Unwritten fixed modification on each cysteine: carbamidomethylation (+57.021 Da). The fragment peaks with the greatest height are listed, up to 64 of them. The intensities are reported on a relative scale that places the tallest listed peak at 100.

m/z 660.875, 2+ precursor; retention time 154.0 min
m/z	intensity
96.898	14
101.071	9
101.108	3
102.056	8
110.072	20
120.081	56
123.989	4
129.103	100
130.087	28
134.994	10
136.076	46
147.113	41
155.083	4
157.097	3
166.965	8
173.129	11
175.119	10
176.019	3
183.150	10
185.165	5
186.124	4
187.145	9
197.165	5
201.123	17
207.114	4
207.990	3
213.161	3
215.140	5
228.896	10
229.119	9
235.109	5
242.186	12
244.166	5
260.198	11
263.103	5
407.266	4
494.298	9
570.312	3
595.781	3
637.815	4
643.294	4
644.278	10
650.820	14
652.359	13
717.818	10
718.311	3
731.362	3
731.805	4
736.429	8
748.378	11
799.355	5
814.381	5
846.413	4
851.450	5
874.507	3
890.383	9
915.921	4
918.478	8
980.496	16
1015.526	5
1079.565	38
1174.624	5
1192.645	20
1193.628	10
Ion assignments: 147.113: y1, 260.198: y2, 407.266: y3, 494.298: y4, 736.429: y6, 851.450: y7, 980.496: y8, 1079.565: y9, 1192.645: y10, 242.186: b2, 129.103: y1-H2O, 130.087: y1-NH3, 101.108: a1, 652.359: p-NH3^2, 102.056: imm(E), 120.081: imm(F)
Likeliest peptide: KLVEDLESFLK, firm
Modifications: none
Share of listed intensity explained: 50%
From protein: Sodium/potassium-transporting ATPase subunit beta-3 (Atp1b3, P97370)
Position in protein: 105-115
Residues whose order the peaks leave open: L6-E7

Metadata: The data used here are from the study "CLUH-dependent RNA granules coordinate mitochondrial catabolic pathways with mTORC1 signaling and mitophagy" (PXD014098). The sample originates from Mus musculus. The protein sample was treated with trypsin for digestion. The measurements used Q Exactive as the mass spectrometer and HCD for fragmentation.